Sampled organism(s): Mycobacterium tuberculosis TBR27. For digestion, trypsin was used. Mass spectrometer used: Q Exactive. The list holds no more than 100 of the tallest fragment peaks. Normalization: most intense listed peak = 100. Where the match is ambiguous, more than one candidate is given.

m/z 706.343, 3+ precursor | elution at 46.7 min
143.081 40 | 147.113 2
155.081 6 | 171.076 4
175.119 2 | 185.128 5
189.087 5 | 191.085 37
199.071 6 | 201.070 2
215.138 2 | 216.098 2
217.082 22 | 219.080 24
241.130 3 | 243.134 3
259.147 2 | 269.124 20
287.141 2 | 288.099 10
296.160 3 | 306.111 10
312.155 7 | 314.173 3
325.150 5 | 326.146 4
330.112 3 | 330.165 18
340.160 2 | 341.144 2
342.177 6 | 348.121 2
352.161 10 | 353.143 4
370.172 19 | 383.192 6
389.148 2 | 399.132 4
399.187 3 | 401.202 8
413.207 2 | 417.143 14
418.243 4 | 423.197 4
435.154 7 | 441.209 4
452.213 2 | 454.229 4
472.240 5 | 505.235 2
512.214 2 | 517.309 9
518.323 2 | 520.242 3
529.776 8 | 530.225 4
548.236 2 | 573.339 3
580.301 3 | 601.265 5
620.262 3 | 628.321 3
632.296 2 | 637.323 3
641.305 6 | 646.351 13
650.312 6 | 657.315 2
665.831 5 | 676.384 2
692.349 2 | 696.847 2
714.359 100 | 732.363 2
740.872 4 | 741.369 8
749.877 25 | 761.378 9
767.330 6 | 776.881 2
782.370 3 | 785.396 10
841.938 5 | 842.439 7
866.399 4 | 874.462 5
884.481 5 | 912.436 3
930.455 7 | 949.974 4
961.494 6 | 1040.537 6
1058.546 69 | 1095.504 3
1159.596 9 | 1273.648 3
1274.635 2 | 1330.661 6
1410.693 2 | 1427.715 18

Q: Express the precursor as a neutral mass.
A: 2116.007 Da, i.e. (m/z − 1.00728) × 3.

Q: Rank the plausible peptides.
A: SMSELAAPGNTPSLDEVRDK - near certain

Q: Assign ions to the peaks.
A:
143.081  internal-AA
147.113  y(1)
155.081  internal-PG
185.128  internal-LA
189.087  internal-SE-CO
191.085  a(2)
199.071  internal-SE-H2O
201.070  b(2)-H2O
215.138  internal-EL-CO
216.098  internal-NT
217.082  internal-SE
219.080  b(2)
243.134  internal-EL
269.124  internal-PGN
288.099  b(3)-H2O
296.160  internal-ELA-H2O
306.111  b(3)
312.155  internal-SEL-H2O
314.173  internal-ELA
330.112  internal-MSE-H2O
330.165  internal-SEL
340.160  internal-APGN
348.121  internal-MSE
370.172  internal-PGNT
401.202  internal-SELA
413.207  internal-PSLD
417.143  b(4)-H2O
418.243  y(3)
435.154  b(4)
517.309  y(4)
520.242  a(5)
529.776  y(9)^2
530.225  b(5)-H2O
548.236  b(5)
580.301  y(10)^2
601.265  b(6)-H2O
637.323  y(11)^2
641.305  internal-PSLDEV
646.351  y(5)
657.315  y(12)-NH3^2
665.831  y(12)^2
714.359  y(13)^2
740.872  y(14)-H2O^2
741.369  y(14)-NH3^2
749.877  y(14)^2
761.378  y(6)
776.881  y(15)-NH3^2
785.396  y(15)^2
841.938  y(16)^2
842.439  y(16)^2 13C
874.462  y(7)
949.974  y(18)^2
961.494  y(8)
1040.537  y(9)-H2O
1058.546  y(9)
1159.596  y(10)
1273.648  y(11)
1274.635  y(11) 13C
1330.661  y(12)
1410.693  y(13)-NH3
1427.715  y(13)

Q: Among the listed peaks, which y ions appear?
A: y1, y3, y4, y5, y6, y7, y8, y9, y10, y11, y12, y13, y14, y15, y16 and y18.

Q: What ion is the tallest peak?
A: m/z 714.359: y(13)^2, the last 13 residues (PGNTPSLDEVRDK), charge 2+.